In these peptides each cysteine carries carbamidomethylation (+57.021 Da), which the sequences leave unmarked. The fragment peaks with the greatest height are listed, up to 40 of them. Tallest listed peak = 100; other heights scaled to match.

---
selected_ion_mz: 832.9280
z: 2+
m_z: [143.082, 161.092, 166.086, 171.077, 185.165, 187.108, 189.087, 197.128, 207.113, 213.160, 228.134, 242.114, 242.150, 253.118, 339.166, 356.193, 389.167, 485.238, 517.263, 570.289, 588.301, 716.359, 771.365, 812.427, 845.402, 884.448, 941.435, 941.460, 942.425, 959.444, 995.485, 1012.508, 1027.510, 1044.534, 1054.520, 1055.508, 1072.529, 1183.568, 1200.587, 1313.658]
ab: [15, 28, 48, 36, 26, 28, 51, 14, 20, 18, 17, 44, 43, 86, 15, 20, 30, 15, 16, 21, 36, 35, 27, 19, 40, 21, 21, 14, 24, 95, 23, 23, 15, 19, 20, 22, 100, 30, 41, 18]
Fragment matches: 166.086 = y1; 253.118 = y2; 189.087 = b2; 389.167 = b4; 517.263 = b5; 588.301 = b6; 716.359 = b7; 845.402 = b8; 959.444 = b9; 1072.529 = b10; 1200.587 = b11; 171.077 = b2-H2O; 242.114 = b3-H2O; 570.289 = b6-H2O; 941.435 = b9-H2O; 942.425 = b9-NH3; 1054.520 = b10-H2O; 1055.508 = b10-NH3; 1183.568 = b11-NH3; 161.092 = a2; 1044.534 = a10; 185.165 = internal LV-CO; 187.108 = internal VS; 213.160 = internal LV; 228.134 = internal NL; 242.150 = internal LQ; 356.193 = internal NLQ; 485.238 = internal QENL
Candidates:
1. STAEKAQENLQLVSF [very strong]
Chemical formula: C72H117N19O26
Monoisotopic mass: 1663.8417 Da
Share of listed intensity explained: 82%
Bonds covered: 11 of 14
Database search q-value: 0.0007
Species: Caenorhabditis elegans
Neutral mass: 1663.841 Da
Residues the ladder does not order: S1-T2, A3-E4, L12-V13

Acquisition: Organism of origin: Caenorhabditis elegans. Conditions of this sample: strain: syp-4::ha(ie29); gfp::cosa-1(meIs8); genotype: HA-tagged SYP-4, GFP-tagged COSA-1; material: meiotic nuclei from germline; time: young adult (48 hours after L1); medium: peptone-enriched nematode growth medium with E. coli OP50; treatment: bait: anti-HA antibody (SYP-4::HA); extract: anti-HA immunoprecipitation, in-gel digestion. The sample was digested using chymotrypsin.